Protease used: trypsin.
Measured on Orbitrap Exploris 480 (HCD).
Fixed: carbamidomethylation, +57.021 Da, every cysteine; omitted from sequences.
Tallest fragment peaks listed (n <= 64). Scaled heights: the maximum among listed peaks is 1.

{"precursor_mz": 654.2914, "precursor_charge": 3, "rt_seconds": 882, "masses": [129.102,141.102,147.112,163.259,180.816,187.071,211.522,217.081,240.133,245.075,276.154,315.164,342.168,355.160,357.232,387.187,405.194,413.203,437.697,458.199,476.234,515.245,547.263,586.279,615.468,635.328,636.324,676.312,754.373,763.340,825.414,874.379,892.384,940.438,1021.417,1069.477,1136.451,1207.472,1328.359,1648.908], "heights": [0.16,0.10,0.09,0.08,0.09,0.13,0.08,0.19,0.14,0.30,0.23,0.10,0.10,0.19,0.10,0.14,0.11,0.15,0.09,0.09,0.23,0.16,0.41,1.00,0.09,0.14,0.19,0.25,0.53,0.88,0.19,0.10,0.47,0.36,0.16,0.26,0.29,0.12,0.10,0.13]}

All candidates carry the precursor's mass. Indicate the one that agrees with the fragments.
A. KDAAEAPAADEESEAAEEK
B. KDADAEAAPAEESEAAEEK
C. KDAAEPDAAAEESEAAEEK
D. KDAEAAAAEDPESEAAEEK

Best fit: A
A count of matched b and y ions gives 19 for A, 12 for B, 13 for C and 12 for D.

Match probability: 0.99
Matched peaks:
129.102,y1-H2O
147.112,y1
187.071,internal-DA
217.081,internal-ES
240.133,internal-APA
245.075,internal-DE
276.154,y2
315.164,b3
342.168,b7 2+
355.160,internal-PAAD
387.187,y3-H2O
405.194,y3
413.203,b9 2+
437.697,y8-H2O 2+
476.234,y4
515.245,b5
547.263,y5
586.279,b6
676.312,y6
754.373,b8
763.340,y7
825.414,b9
874.379,y8-H2O
892.384,y8
940.438,b10
1021.417,y9
1069.477,b11
1136.451,y10
1207.472,y11